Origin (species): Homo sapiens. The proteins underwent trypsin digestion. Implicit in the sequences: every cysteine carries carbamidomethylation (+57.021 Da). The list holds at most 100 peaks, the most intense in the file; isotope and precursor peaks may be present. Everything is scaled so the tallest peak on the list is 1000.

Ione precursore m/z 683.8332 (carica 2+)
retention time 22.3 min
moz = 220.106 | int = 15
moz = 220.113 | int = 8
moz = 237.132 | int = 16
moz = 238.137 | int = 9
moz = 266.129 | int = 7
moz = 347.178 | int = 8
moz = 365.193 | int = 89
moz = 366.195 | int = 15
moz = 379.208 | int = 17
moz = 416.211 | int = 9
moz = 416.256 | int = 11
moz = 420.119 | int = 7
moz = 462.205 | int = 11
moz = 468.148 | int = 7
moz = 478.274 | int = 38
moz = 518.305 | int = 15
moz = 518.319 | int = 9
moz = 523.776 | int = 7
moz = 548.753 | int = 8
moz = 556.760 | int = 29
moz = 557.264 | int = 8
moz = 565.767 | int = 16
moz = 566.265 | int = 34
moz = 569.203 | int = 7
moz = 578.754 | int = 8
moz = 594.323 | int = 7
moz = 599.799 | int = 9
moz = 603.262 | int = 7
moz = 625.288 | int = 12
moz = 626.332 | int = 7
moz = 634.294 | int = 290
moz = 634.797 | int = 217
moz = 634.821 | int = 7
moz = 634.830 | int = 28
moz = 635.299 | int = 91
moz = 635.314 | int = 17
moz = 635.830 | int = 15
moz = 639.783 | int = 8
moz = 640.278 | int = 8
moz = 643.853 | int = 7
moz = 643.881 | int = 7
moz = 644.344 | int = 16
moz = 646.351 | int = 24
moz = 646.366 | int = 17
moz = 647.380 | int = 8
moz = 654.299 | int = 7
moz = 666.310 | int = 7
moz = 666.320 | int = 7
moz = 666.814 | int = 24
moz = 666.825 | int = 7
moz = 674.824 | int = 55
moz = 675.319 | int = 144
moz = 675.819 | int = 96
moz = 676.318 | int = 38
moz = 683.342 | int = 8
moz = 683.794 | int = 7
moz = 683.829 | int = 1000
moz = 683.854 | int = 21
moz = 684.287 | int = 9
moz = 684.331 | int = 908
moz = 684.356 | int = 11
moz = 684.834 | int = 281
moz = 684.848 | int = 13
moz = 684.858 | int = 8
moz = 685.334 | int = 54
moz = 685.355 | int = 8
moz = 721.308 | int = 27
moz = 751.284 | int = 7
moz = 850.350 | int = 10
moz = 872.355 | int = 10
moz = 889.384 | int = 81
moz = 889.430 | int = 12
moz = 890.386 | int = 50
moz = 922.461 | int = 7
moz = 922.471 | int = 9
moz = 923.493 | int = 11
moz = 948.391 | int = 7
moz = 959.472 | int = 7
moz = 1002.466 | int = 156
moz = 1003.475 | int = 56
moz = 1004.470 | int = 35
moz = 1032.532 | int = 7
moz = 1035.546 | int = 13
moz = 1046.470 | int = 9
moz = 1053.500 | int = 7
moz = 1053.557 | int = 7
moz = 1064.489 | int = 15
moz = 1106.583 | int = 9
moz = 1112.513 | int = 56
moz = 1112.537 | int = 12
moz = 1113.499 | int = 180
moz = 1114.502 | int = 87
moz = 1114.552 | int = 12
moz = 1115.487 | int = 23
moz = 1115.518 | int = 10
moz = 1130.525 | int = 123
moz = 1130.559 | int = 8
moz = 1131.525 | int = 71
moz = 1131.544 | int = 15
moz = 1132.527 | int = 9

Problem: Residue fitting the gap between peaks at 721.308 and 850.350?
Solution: Gap 129.042: glutamate (E), residue mass 129.043.

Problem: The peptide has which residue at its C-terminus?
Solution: Residue: arginine (R).

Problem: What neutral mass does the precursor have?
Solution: M = (m/z − 1.00728) × 2 = 1365.652 Da.

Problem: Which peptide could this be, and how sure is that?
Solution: VHQLY(+79.97)ETIQR
P(correct): 99%

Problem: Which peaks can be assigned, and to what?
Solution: [(416.256, "y_3"), (646.351, "y_5"), (889.384, "y_6"), (1002.466, "y_7"), (1130.525, "y_8"), (565.767, "y_8++"), (634.294, "y_9++"), (237.132, "b_2"), (365.193, "b_3"), (478.274, "b_4"), (721.308, "b_5"), (850.350, "b_6"), (1064.489, "b_8"), (872.355, "y_6-NH3"), (1112.513, "y_8-H2O"), (1113.499, "y_8-NH3"), (556.760, "y_8-H2O++"), (625.288, "y_9-H2O++"), (347.178, "b_3-H2O"), (1046.470, "b_8-H2O"), (674.824, "prec-H2O++"), (675.319, "prec-NH3++"), (683.829, "prec++"), (379.208, "internal HQL"), (366.195, "b_3 isotope"), (557.264, "y_8-H2O++ isotope"), (634.797, "y_9++ isotope"), (635.299, "y_9++ 2nd isotope"), (675.819, "prec-NH3++ isotope"), (676.318, "prec-NH3++ 2nd isotope"), (684.331, "prec++ isotope"), (684.834, "prec++ 2nd isotope"), (685.334, "prec++ 3rd isotope"), (890.386, "y_6 isotope"), (1003.475, "y_7 isotope"), (1004.470, "y_7 2nd isotope"), (1114.502, "y_8-NH3 isotope"), (1131.525, "y_8 isotope"), (1132.527, "y_8 2nd isotope")]

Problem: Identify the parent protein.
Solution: Dynactin subunit 2 (DCTN2, Q13561), residues 309 to 318.